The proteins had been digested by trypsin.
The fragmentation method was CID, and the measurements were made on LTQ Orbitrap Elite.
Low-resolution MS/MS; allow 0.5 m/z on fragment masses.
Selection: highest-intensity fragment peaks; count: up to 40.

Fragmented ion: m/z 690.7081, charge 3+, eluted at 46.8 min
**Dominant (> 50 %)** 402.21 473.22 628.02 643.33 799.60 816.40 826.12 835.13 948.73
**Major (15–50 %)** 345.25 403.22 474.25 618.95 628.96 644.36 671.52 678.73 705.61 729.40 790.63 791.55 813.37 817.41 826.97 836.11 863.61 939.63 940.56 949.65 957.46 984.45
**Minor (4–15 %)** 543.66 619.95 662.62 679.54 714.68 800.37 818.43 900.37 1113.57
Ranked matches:
#1 DIVRGSSKLITEQELPER 80%
Interpreted peaks: b17(2+) 948.73, y5 643.33, b17-H2O(2+) 939.63, y11(2+) 678.73, y5 M+1 644.36, b13-H2O(2+) 705.61, y8-NH3 984.45, y7 900.37, b13(2+) 714.68